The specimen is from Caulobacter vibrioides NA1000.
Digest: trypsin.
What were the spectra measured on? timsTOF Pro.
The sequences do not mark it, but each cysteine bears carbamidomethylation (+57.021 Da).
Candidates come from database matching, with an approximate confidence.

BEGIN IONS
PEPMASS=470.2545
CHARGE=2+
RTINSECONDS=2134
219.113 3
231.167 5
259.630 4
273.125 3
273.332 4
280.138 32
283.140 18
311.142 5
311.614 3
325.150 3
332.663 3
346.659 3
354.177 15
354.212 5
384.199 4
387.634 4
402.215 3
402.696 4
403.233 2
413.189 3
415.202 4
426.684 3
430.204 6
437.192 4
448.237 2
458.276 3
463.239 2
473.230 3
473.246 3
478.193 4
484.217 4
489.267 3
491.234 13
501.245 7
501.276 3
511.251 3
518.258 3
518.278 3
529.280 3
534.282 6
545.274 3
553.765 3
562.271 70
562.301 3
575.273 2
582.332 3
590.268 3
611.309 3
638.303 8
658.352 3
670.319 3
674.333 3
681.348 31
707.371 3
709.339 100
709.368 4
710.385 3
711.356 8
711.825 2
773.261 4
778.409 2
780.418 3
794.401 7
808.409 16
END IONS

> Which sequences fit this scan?
* AHAPNAFVI	fairly confident

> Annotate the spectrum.
219.113 (int AF), 231.167 (y2), 273.125 (b6-NH3 2+), 280.138 (b3), 283.140 (int APN), 346.659 (b7-NH3 2+), 354.177 (int APNA), 430.204 (int PNAF), 463.239 (a5), 491.234 (b5), 562.271 (b6), 681.348 (a7), 709.339 (b7), 808.409 (b8)